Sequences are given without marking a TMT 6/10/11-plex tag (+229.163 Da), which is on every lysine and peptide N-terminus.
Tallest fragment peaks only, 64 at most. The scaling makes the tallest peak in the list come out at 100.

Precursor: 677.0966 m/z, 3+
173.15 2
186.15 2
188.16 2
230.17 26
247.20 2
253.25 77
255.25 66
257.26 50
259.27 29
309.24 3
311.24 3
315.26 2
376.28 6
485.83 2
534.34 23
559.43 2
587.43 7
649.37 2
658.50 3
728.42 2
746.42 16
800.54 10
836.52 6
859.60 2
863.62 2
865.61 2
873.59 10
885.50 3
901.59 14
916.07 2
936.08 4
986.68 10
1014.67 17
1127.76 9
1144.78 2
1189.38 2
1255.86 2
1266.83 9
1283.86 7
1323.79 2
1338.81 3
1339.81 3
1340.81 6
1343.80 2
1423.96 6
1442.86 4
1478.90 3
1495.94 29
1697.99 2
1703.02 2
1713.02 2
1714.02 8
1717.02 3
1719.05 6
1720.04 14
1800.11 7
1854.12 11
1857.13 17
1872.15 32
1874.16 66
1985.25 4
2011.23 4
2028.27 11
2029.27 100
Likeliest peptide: KVNTLIRPDGTK
Reliability: 99%
Modified residues: only the fixed ones | Molecular formula: C82[13C]12H164N21[15N]3O24 | Calculated monoisotopic mass: 2028.2664 Da | Precursor error: +0.8 ppm | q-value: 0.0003
Explained peaks:
173.15 2 unknown
186.15 2 unknown
188.16 2 unknown
230.17 26 cleaved tag
247.20 2 unknown
253.25 77 unknown
255.25 66 unknown
257.26 50 unknown
259.27 29 unknown
309.24 3 unknown
311.24 3 unknown
315.26 2 unknown
376.28 6 y1
485.83 2 unknown
534.34 23 y3
559.43 2 a1
587.43 7 b1
649.37 2 y4
658.50 3 a2
728.42 2 y5-18
746.42 16 y5
800.54 10 b3
836.52 6 unknown
859.60 2 unknown
863.62 2 unknown
865.61 2 unknown
873.59 10 a4
885.50 3 y6-17
901.59 14 b4
916.07 2 unknown
936.08 4 unknown
986.68 10 a5
1014.67 17 b5
1127.76 9 b6
1144.78 2 unknown
1189.38 2 unknown
1255.86 2 a7
1266.83 9 b7-17
1283.86 7 b7
1323.79 2 unknown
1338.81 3 unknown
1339.81 3 unknown
1340.81 6 unknown
1343.80 2 y10
1423.96 6 unknown
1442.86 4 y11
1478.90 3 b9-17
1495.94 29 b9
1697.99 2 unknown
1703.02 2 unknown
1713.02 2 unknown
1714.02 8 unknown
1717.02 3 unknown
1719.05 6 unknown
1720.04 14 unknown
1800.11 7 unknown
1854.12 11 unknown
1857.13 17 unknown
1872.15 32 unknown
1874.16 66 unknown
1985.25 4 unknown
2011.23 4 unknown
2028.27 11 unknown
2029.27 100 prec

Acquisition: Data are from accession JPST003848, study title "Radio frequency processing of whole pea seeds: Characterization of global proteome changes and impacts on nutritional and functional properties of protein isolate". Sample origin: Lathyrus oleraceus subsp. oleraceus. The sample: material: seed protein isolate. Enzyme: trypsin. The experiment used Q Exactive as its mass spectrometer.